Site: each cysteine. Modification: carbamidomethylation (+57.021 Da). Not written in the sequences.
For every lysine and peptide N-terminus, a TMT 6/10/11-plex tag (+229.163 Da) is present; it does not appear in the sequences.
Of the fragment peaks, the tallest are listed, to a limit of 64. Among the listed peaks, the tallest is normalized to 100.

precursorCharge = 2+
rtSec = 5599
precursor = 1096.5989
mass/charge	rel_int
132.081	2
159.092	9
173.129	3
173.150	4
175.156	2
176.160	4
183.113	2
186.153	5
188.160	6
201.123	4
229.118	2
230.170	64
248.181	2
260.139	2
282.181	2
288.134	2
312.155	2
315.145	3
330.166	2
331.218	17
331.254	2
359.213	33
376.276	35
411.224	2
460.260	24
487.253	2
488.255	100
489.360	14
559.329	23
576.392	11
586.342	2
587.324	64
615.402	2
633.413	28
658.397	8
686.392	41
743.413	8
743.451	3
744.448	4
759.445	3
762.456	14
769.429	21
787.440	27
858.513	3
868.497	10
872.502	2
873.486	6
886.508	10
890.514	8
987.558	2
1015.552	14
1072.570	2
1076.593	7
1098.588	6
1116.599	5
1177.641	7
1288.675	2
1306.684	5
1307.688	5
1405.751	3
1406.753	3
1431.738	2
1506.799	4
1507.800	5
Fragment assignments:
| m/z | ion |
|---|---|
| 376.28 | y1 +K |
| 489.36 | y2 +L |
| 576.39 | y3 +S |
| 633.41 | y4 +G |
| 762.46 | y5 +E |
| 890.51 | y6 +Q |
| 1076.59 | y7 +W |
| 1177.64 | y8 +T |
| 1306.68 | y9 +E |
| 1405.75 | y10 +V |
| 1506.80 | y11 +T |
| 359.21 | b1 +E |
| 488.26 | b2 +E |
| 587.32 | b3 +V |
| 686.39 | b4 +V |
| 787.44 | b5 +T |
| 886.51 | b6 +V |
| 1015.55 | b7 +E |
| 1116.60 | b8 +T |
| 615.40 | y4-H2O |
| 744.45 | y5-H2O |
| 872.50 | y6-H2O |
| 873.49 | y6-NH3 |
| 1288.68 | y9-H2O |
| 769.43 | b5-H2O |
| 868.50 | b6-H2O |
| 1098.59 | b8-H2O |
| 331.22 | a1 |
| 460.26 | a2 |
| 559.33 | a3 |
| 658.40 | a4 |
| 759.45 | a5 |
| 858.51 | a6 |
| 987.56 | a7 |
| 173.13 | internal VT-CO |
| 183.11 | internal VT-H2O |
| 201.12 | internal VT |
| 229.12 | internal EV |
| 260.14 | internal TW-CO |
| 288.13 | internal TW |
| 312.16 | internal TVE-H2O |
| 315.15 | internal WQ |
| 330.17 | internal TVE |
| 159.09 | imm W |
| 230.17 | intact tag |
| 1307.69 | y9 iso1 |
| 1406.75 | y10 iso1 |
| 1507.80 | y11 iso1 |
Peptide call: EEVVTVETWQEGSLK
Assignment confidence: 99%
Chemical formula: C92[13C]8H160N20[15N]2O32
Calculated mass: 2191.1778 Da
Bonds covered: 14 of 14
Taxon: Homo sapiens

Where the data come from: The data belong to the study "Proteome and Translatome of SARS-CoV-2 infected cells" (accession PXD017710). The sample is from Homo sapiens. Sample details: run type: fraction series; material: cells; fraction: 3. Peptides were produced with trypsin as the protease. Fragmentation: HCD; instrument: Q Exactive HF.